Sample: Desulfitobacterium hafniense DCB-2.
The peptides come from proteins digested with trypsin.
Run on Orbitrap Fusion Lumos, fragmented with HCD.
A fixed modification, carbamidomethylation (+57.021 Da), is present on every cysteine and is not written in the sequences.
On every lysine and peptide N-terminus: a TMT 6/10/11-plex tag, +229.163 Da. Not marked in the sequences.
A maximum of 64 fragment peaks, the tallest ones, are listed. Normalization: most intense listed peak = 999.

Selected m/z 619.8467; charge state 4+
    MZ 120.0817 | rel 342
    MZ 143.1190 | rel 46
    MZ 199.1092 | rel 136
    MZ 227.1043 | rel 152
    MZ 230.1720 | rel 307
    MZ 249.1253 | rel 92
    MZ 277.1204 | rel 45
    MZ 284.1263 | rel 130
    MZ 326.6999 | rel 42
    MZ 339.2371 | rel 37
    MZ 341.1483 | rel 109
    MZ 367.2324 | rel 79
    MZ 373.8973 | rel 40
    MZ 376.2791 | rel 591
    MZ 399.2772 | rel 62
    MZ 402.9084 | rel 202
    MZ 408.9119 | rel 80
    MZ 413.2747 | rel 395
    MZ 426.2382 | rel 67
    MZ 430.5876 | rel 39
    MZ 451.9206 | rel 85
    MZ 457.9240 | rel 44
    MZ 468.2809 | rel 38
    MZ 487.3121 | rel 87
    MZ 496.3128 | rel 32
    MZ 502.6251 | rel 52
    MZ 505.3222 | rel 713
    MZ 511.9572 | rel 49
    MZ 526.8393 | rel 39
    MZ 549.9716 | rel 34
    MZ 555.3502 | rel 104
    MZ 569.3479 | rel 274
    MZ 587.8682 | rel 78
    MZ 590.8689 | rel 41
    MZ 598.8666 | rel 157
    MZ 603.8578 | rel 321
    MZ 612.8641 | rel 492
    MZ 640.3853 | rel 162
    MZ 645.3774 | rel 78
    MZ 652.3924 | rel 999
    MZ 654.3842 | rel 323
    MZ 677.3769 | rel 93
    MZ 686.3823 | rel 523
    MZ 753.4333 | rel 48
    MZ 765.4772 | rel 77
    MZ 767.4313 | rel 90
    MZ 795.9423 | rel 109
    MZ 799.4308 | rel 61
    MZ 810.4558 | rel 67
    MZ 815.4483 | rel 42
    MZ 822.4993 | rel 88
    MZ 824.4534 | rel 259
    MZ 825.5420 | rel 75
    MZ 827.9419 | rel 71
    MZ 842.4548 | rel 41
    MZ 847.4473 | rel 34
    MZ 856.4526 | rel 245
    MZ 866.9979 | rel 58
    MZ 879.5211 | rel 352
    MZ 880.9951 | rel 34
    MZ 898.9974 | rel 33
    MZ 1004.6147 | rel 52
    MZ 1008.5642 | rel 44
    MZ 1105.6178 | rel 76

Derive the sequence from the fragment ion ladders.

The precursor, m/z 619.8467 with charge state 4+, has neutral mass 2475.358 Da.

y ions, from the C-terminus, starting at water plus a proton (19.018):
y1 376.2791: +357.2613 = K(+229.16)
y2 505.3222: +129.0431 = E
y3 652.3924: +147.0702 = F
y4 765.4772: +113.0848 = L/I
y5 822.4993: +57.0221 = G
y6 879.5211: +57.0218 = G
y7 1008.5642: +129.0431 = a gap consistent with E
y8 1105.6178: +97.0536 = P
End of the y ladder to MH+: 1370.75 = a gap, left open

Take a proton (1.007) as the start and read the b series from the N-terminus:
b1 367.2324: +366.2251 = H with the terminal +229.16
b2 468.2809: +101.0485 = T
b3 825.5420: +357.2611 = K(+229.16)

Given the precursor mass, the b ion at 825.5420 and the y ion at 1105.6178 break bonds that are 546.21 apart: a gap, left open

Combined: HTK(546.21 Da)P(129.0431 Da)GGLFEK. These steps give only the mass of each gap. Any L could be I.

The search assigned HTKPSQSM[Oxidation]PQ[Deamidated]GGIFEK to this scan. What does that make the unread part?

546.21 = PSQSM[Oxidation] (calculated 546.211)
129.0431 = Q[Deamidated] (calculated 129.043)
The peptide's calculated mass is 2475.340 Da.

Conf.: almost certain, 99%
Fragment matches:
ion	m/z
y3	652.39
y2	505.32
y1	376.28
b8^2	686.38
b7^2	612.86
b3^2	413.27
y6	879.52
imm F	120.08
b7-H2O^2	603.86
cleaved tag	230.17
b6^2	569.35
b12^2	856.45
internal PQ[Deamidated]	227.10
internal PQ[Deamidated]-CO	199.11
internal PQ[Deamidated]G	284.13
internal PQ[Deamidated]GG	341.15
b8-H2O^2	677.38
internal FE-CO	249.13
y5	822.50
y2-H2O	487.31
b7^3	408.91
b1	367.23
y4	765.48
y8	1105.62
b3	825.54
b11^2	827.94
b10^2	799.43
internal FE	277.12
b8^3	457.92
y7	1008.56
y3^2	326.70
b2	468.28
a1	339.24
b12-H2O^2	847.45
b5-H2O^2	496.31